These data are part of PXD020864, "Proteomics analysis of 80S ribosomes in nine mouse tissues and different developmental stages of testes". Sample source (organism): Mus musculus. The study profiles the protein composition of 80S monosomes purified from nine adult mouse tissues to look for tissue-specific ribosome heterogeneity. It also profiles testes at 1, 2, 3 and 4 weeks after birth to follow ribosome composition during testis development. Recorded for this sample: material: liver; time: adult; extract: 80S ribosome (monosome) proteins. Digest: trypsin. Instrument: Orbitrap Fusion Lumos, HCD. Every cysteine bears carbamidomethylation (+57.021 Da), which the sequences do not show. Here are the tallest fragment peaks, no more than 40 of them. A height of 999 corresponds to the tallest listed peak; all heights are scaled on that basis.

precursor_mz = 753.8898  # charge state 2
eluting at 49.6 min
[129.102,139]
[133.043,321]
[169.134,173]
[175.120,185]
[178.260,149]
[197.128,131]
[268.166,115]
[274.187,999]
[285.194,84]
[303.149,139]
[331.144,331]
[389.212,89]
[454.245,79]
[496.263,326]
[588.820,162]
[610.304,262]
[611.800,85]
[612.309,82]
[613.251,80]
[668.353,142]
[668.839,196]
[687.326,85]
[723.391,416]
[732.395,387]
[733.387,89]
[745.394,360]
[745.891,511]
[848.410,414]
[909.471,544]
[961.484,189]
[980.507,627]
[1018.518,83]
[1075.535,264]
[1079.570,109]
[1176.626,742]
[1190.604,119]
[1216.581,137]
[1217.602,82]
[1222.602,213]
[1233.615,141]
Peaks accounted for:
1176.626  y10
980.507  y8
909.471  y7
723.391  y6
331.144  b3
496.263  y4
133.043  immonium C(cam)
610.304  y5
668.839  y11^2
175.120  y1
169.134  internal PV-CO
588.820  y10^2
303.149  a3
197.128  internal PV
268.166  internal PVA
1079.570  y9
454.245  internal PVAW
Top candidate: LGCPVAWINPHSR
Confidence: very likely
Mods: only the fixed ones
Calculated mass: 1505.7562 Da
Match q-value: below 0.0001